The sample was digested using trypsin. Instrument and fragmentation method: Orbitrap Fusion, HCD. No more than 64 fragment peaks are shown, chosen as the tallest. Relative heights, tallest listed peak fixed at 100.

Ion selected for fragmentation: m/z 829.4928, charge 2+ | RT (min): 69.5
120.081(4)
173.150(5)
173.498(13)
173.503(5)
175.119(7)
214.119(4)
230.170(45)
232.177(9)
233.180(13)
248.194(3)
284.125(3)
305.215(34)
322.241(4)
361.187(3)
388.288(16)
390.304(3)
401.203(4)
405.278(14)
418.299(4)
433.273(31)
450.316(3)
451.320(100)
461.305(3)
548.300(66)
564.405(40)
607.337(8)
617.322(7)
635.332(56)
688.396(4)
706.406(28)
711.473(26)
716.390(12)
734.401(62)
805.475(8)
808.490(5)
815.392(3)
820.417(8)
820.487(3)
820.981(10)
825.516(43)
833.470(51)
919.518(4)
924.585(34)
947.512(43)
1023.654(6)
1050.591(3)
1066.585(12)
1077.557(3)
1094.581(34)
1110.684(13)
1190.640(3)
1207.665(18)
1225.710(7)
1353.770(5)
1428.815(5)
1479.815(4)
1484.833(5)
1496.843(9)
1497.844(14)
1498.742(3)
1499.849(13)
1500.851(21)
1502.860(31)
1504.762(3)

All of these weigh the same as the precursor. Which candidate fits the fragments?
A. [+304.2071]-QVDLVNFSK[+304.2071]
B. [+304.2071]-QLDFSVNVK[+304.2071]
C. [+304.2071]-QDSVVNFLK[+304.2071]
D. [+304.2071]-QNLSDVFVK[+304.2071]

Answer: C ([+304.2071]-QDSVVNFLK[+304.2071]).

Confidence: firm
What each peak is: 120.081 -> imm. F, 214.119 -> internal VN, 305.215 -> cleaved tag, 361.187 -> internal VNF, 401.203 -> internal DSVV, 405.278 -> a1+, 433.273 -> b1+, 451.320 -> y1+, 548.300 -> b2+, 564.405 -> y2+, 607.337 -> a3+, 617.322 -> b3-H2O+, 635.332 -> b3+, 706.406 -> a4+, 711.473 -> y3+, 716.390 -> b4-H2O+, 734.401 -> b4+, 805.475 -> a5+, 808.490 -> y4-NH3+, 820.487 -> precursor-H2O++, 820.981 -> precursor-NH3++, 825.516 -> y4+, 833.470 -> b5+, 919.518 -> a6+, 924.585 -> y5+, 947.512 -> b6+, 1023.654 -> y6+, 1066.585 -> a7+, 1077.557 -> b7-NH3+, 1094.581 -> b7+, 1110.684 -> y7+, 1190.640 -> b8-NH3+, 1207.665 -> b8+, 1225.710 -> y8+